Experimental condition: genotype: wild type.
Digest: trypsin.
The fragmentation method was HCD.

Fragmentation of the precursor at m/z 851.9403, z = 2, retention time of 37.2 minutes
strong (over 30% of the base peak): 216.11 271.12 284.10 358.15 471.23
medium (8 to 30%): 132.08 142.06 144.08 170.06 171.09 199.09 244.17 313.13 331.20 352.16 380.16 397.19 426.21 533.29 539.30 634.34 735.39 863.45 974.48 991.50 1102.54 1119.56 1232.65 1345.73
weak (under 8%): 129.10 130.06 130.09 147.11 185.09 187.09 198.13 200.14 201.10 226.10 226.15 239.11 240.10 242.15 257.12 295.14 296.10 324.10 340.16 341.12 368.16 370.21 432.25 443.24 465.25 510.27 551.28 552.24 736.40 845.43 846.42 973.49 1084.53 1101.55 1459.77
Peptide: (+57.02)-WNLLQQQTTTTSPK
Conf.: 85%
Alternative assignments: n/a
Modified residues: carbamidomethylation on the N-terminus
Formula: C74H119N21O25
Calculated monoisotopic mass: 1701.8686 Da
Error: -1.5 ppm
Matched intensity: 63%
Backbone bonds with an ion: 13 of 13
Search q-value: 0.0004
Precursor neutral mass: 1701.866 Da
Residues whose order the peaks leave open: none
Matched peaks: 129.10 (y1-18); 130.09 (y1-17); 147.11 (y1); 185.09 (internal-SP); 216.11 (a1); 226.15 (y2-18); 242.15 (internal-LQ); 244.17 (y2); 257.12 (internal-QQ); 331.20 (y3); 341.12 (b2-17); 358.15 (b2); 370.21 (internal-LQQ); 432.25 (y4); 443.24 (a3); 471.23 (b3); 533.29 (y5); 551.28 (y10-18^2); 634.34 (y6); 735.39 (y7); 845.43 (y8-18); 846.42 (y8-17); 863.45 (y8); 973.49 (y9-18); 974.48 (y9-17); 991.50 (y9); 1101.55 (y10-18); 1102.54 (y10-17); 1119.56 (y10); 1232.65 (y11); 1345.73 (y12); 1459.77 (y13)